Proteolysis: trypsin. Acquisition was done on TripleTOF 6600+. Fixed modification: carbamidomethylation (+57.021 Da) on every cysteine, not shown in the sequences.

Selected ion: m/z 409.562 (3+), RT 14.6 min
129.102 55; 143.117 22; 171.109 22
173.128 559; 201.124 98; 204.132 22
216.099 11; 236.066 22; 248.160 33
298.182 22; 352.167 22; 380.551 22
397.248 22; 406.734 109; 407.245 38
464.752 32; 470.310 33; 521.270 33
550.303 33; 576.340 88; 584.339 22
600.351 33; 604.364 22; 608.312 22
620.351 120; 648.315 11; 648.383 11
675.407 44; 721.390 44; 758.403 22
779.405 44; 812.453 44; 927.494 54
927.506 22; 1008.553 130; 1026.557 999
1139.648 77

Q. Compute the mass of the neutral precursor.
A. 1225.664 Da, which is the difference m/z − 1.00728 multiplied by 3.

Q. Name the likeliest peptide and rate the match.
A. SLVDHVSQITK
Confidence in the match: 99%

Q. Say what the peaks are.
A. 129.10 (y1-H2O), 173.13 (a2), 201.12 (b2), 216.10 (internal SQ), 248.16 (y2), 380.55 (y10 3+), 406.73 (y7 2+), 576.34 (y5), 675.41 (y6), 812.45 (y7), 927.49 (y8), 1008.55 (y9-H2O), 1026.56 (y9), 1139.65 (y10)